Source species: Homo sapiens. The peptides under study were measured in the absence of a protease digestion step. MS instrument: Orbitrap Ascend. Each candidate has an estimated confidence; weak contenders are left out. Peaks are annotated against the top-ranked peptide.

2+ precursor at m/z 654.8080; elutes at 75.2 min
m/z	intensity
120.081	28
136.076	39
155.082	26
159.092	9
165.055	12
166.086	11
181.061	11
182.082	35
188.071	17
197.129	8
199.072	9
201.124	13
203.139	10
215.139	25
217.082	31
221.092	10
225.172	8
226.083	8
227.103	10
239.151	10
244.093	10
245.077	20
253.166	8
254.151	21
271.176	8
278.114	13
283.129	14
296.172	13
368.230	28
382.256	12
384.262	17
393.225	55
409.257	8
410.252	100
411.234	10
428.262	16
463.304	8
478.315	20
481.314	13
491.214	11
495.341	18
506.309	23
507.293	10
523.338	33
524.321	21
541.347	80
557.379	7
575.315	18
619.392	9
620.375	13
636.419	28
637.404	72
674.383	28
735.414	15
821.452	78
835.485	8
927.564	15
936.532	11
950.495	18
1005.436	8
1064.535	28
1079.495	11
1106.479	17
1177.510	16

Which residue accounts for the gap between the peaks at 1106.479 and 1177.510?
Gap: 71.031 | Match: alanine (A) | Residue mass: 71.037

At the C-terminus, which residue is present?
L/I = leucine or isoleucine.

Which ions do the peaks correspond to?
  203.14 y2
  575.32 y5
  674.38 y6
  821.45 y7
  411.23 y7^2
  950.50 y8
  1064.54 y9
  245.08 b2
  1005.44 b8
  1106.48 b9
  1177.51 b10
  217.08 a2
  120.08 Imm-F

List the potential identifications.
DENEFVRDTAL
Match confidence: almost certain

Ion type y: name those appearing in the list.
y2, y5, y6, y7, y8 and y9.

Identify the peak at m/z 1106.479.
The ion b9 accounts for m/z 1106.479: the first 9 residues (DENEFVRDT), charge 1+.

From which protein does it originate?
Stalled ribosome sensor GCN1 (GCN1, Q92616), residues 1788 to 1798.